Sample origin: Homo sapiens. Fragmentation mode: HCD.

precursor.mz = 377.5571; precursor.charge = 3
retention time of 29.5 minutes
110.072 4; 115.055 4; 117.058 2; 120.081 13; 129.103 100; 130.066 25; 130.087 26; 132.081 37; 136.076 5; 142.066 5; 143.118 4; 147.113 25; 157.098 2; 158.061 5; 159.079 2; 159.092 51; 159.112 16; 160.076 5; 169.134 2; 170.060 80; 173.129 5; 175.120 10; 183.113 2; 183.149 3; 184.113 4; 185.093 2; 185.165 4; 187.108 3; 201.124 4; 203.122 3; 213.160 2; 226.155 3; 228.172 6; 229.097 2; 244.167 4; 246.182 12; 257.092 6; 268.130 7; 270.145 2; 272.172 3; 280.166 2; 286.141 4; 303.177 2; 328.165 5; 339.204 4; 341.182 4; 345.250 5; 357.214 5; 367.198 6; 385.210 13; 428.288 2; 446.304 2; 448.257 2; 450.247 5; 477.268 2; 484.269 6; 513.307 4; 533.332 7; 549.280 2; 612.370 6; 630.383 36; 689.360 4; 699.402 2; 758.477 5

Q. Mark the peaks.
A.
147.113  y1 +K
246.182  y2 +V
345.250  y3 +V
173.129  y3++
533.332  y5 +ST
630.383  y6 +P
758.477  y7 +K
129.103  y1-H2O
130.087  y1-NH3
228.172  y2-H2O
428.288  y4-H2O
612.370  y6-H2O
484.269  b9-NH3++
268.130  internal PST-H2O
286.141  internal PST
385.210  internal PSTV
159.092  imm W

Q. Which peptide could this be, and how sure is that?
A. WSVKPSTVVK, 99%

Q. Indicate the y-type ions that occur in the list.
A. y1, y2, y3, y5, y6 and y7.

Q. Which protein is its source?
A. Tigger transposable element-derived protein 6 (TIGD6, Q17RP2), residues 361 to 370.

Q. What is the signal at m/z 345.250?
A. Identity of m/z 345.250: y3 - the last 3 residues (VVK), charge 1+.

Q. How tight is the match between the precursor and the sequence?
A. Using the theoretical m/z of 377.5571, one obtains an error of -0.1 ppm.